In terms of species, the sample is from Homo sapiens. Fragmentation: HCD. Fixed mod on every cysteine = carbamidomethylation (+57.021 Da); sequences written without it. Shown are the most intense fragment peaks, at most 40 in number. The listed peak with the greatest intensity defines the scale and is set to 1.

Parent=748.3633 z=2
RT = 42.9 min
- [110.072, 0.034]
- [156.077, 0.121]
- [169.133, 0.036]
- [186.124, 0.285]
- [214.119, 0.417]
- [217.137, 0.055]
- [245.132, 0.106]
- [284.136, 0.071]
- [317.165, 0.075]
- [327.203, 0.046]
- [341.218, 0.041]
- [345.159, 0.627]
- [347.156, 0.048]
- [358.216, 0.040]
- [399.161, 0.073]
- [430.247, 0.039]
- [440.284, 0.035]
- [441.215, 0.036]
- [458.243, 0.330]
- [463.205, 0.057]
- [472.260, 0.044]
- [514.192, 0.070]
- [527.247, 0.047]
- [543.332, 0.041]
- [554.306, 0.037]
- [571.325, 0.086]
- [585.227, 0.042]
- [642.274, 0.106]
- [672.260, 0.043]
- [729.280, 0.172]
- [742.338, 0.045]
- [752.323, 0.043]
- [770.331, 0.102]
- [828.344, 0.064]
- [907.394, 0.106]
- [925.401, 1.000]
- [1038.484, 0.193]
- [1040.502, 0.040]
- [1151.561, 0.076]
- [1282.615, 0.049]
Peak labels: [(156.077, "y1 +H"), (284.136, "y3 +GA"), (399.161, "y4 +D"), (514.192, "y5 +D"), (585.227, "y6 +A"), (672.260, "y7 +S"), (729.280, "y8 +G"), (828.344, "y9 +V"), (925.401, "y10 +P"), (463.205, "y10++"), (1038.484, "y11 +L"), (1151.561, "y12 +L"), (1282.615, "y13 +M"), (214.119, "b2 +NV"), (345.159, "b3 +M"), (458.243, "b4 +L"), (571.325, "b5 +L"), (907.394, "y10-H2O"), (441.215, "b4-NH3"), (554.306, "b5-NH3"), (186.124, "a2"), (317.165, "a3"), (430.247, "a4"), (543.332, "a5"), (217.137, "ML-CO internal"), (245.132, "ML internal"), (358.216, "MLL internal"), (527.247, "PVGSAD internal"), (110.072, "H immonium")]
Putative peptide: NVMLLPVGSADDGAH (confidence 0.99)
Modified residues: none | Chemical formula: C63H102N18O22S | Calculated monoisotopic mass: 1494.7137 Da | Mass error: -1.1 ppm | Taxon: Homo sapiens